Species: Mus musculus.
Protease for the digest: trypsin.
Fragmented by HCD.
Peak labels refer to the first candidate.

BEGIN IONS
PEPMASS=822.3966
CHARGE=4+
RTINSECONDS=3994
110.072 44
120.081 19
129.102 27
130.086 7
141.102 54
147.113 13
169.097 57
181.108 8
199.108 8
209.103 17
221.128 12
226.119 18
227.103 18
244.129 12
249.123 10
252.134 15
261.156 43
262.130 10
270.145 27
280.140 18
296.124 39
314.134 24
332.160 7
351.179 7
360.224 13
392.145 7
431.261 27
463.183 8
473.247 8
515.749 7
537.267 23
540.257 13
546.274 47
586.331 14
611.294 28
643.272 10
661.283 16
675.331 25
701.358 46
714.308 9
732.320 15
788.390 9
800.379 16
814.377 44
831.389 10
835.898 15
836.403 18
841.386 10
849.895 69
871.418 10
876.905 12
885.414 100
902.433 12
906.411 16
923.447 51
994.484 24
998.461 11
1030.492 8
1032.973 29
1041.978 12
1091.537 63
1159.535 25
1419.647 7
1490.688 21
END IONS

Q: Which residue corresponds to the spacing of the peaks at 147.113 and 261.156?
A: The spacing comes out at 114.043. That corresponds to asparagine (N), residue mass 114.043.

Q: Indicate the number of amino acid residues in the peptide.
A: 31 amino acid residues.

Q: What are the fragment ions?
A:
  110.072 Imm-H
  120.081 Imm-F
  129.102 y1-H2O
  130.086 y1-NH3
  141.102 int(AP-CO)
  147.113 y1
  169.097 int(AP)
  181.108 int(AH-CO)
  199.108 int(EP-CO)
  209.103 int(AH)
  221.128 int(TF-CO)
  227.103 int(EP)
  244.129 y2-NH3
  249.123 int(TF)
  252.134 int(PAT-H2O)
  261.156 y2
  270.145 int(PAT)
  280.140 int(AHA)
  296.124 int(PES-H2O)
  314.134 int(PES)
  332.160 int(PYA)
  351.179 b7++
  360.224 y3
  392.145 int(FED)
  431.261 y4
  463.183 int(FEDA)
  473.247 b5
  515.749 b10++
  537.267 y10-H2O++
  540.257 int(PYAHA)
  546.274 y10++
  586.331 b6
  611.294 int(PYAHAA)
  661.283 int(PATFED)
  675.331 y6
  701.358 b7
  788.390 b8
  814.377 b15++
  841.386 b16-NH3++
  849.895 b16++
  871.418 b25+++
  876.905 b17-NH3++
  885.414 b17++
  902.433 b9
  923.447 y8
  994.484 y9
  998.461 b19++
  1030.492 b10
  1032.973 b20-H2O++
  1041.978 b20++
  1091.537 y10
  1159.535 b11
  1419.647 b13
  1490.688 b14

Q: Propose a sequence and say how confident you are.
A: GRTASIDSNQEPYAHAAPESIPATFEDAVNK, very strong

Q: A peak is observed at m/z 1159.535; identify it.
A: Ion: b11. m/z: 1159.535. Corresponds to the first 11 residues (GRTASIDSNQE), charge 1+.

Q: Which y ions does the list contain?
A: y1, y2, y3, y4, y6, y8, y9 and y10.